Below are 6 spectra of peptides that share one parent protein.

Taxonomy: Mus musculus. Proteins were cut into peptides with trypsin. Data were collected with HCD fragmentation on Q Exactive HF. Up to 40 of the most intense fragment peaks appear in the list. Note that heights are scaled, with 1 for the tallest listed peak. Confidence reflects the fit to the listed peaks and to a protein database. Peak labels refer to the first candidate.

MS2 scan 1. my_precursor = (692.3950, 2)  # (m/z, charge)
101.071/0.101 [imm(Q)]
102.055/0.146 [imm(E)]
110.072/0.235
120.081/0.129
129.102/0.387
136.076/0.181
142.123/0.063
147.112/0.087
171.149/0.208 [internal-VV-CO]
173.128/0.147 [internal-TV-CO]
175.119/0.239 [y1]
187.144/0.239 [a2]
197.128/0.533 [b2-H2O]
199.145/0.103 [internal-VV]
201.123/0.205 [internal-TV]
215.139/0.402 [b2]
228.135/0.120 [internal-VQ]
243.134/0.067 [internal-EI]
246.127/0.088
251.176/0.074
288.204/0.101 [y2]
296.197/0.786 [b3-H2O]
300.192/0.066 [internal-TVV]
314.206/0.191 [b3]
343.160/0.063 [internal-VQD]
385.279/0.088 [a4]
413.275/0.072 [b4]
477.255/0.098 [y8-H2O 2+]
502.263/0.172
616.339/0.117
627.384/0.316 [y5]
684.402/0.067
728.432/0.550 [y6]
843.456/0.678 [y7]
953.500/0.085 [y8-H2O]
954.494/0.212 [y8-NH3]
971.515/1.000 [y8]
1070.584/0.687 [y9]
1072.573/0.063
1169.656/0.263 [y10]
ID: ITVVQDTPEILR
Probability correct: 0.99

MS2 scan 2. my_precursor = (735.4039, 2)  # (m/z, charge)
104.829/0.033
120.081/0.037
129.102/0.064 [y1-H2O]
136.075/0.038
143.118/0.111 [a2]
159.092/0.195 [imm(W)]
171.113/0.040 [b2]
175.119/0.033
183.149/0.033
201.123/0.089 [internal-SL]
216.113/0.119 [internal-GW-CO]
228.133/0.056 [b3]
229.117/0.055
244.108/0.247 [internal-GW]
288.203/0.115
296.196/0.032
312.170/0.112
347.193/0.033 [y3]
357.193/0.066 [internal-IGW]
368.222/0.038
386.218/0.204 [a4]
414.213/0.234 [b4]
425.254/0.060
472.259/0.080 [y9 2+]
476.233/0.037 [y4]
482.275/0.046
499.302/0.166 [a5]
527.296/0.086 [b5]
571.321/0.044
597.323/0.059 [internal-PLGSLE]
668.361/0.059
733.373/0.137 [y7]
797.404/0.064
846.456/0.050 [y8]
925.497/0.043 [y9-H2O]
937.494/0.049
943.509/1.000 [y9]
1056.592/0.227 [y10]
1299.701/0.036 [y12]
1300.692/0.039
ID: GIGWLPLGSLEAEK
Probability correct: 0.99

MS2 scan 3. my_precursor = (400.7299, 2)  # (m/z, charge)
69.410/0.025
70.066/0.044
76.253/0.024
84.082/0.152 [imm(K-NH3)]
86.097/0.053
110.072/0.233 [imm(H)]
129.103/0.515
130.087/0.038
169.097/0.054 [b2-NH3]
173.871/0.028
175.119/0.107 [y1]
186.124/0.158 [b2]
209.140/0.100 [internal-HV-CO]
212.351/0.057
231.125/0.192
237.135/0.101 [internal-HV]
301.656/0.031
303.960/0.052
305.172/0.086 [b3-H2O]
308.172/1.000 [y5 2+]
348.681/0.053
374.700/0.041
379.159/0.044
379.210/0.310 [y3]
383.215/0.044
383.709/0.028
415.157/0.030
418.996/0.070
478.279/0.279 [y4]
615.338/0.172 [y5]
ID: GKHVGFR
Probability correct: 0.95

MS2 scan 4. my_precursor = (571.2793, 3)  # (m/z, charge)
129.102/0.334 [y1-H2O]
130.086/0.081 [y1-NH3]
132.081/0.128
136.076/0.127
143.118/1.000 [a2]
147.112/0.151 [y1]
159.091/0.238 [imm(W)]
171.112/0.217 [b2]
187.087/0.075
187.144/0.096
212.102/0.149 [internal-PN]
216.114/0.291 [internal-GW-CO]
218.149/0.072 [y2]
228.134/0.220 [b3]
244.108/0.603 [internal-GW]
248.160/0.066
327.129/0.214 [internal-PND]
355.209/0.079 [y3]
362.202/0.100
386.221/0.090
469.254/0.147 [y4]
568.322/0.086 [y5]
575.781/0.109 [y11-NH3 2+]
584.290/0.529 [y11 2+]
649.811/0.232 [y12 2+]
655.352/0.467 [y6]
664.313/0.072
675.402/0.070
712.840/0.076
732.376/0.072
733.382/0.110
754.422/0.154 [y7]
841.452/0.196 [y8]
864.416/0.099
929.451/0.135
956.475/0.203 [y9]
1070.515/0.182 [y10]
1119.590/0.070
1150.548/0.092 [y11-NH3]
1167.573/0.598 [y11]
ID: GIGWMPNDSVSVNHAK
Probability correct: 0.99

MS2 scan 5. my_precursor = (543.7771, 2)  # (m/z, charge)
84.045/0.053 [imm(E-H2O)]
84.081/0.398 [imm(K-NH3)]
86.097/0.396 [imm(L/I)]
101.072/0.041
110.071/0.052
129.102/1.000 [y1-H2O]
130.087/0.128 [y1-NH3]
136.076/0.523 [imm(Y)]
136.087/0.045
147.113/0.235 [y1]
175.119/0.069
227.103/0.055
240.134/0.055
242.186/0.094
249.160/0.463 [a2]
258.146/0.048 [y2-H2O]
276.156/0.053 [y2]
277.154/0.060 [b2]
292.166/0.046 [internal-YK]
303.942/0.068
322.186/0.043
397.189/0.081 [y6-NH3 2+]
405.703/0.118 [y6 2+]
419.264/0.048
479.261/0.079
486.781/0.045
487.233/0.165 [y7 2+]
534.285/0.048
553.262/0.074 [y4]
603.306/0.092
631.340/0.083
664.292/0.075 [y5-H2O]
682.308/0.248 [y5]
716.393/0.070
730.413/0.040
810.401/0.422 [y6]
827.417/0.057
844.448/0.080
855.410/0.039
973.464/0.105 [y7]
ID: LYKENYEK
Probability correct: 0.99
Probable second peptide in the scan: GAPEVPDSGKK, charge 2, m/z 542.79; its peaks: y4 419.264, y5 534.285, y6 631.340, y7 730.413

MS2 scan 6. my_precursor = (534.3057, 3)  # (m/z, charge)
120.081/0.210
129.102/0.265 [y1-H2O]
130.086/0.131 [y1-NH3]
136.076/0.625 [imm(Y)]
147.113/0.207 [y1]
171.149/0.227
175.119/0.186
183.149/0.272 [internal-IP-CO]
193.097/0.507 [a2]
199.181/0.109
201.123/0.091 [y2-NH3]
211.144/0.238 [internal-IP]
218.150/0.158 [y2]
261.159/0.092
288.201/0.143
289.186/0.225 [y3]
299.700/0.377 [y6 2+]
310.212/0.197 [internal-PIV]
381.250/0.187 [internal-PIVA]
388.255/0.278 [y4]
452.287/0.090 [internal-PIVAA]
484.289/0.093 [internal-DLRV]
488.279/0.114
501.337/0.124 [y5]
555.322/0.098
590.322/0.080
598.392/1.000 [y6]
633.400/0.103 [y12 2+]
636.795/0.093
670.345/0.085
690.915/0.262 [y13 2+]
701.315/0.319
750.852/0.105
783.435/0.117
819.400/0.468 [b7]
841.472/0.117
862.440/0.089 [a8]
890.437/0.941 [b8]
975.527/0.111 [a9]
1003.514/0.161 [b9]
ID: GYDLRVDAIPIVAAK
Probability correct: 0.99

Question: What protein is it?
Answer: Nebulin (Neb, A0A571BF58).